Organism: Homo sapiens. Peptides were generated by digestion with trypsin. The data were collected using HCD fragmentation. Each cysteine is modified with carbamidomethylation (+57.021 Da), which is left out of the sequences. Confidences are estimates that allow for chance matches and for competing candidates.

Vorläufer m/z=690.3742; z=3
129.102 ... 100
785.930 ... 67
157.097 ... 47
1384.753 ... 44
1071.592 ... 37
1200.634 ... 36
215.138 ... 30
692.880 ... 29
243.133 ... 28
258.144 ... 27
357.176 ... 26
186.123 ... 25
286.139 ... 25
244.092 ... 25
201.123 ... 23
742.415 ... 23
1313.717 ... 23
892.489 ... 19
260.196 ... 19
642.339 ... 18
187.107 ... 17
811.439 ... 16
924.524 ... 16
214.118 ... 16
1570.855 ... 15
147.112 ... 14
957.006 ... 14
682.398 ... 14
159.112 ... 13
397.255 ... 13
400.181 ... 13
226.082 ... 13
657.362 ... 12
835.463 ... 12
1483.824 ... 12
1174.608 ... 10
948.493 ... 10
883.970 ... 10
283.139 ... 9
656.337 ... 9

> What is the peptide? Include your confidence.
- [Carbamyl]-LENVSVALEFLEREHIK | 0.99

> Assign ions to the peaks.
147.112 -> y1+, 260.196 -> y2+, 397.255 -> y3+, 682.398 -> y5+, 811.439 -> y6+, 924.524 -> y7+, 1071.592 -> y8+, 1200.634 -> y9+, 1313.717 -> y10+, 657.362 -> y10++, 1384.753 -> y11+, 692.880 -> y11++, 1483.824 -> y12+, 742.415 -> y12++, 1570.855 -> y13+, 785.930 -> y13++, 835.463 -> y14++, 892.489 -> y15++, 957.006 -> y16++, 157.097 -> b1+, 286.139 -> b2+, 400.181 -> b3+, 883.970 -> y15-NH3++, 948.493 -> y16-NH3++, 129.102 -> a1+, 258.144 -> a2+, 159.112 -> int VS-CO, 186.123 -> int NV-CO, 187.107 -> int VS, 214.118 -> int NV, 215.138 -> int LE-CO, 226.082 -> int EN-H2O, 243.133 -> int LE, 244.092 -> int EN

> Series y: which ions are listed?
y1, y2, y3, y5, y6, y7, y8, y9, y10, y11, y12, y13, y14, y15 and y16.

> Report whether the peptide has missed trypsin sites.
Count: 1. Location: after R13.

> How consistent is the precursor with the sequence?
The deviation from the calculated m/z of 690.3724 is +2.6 ppm.

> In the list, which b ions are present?
b1, b2 and b3.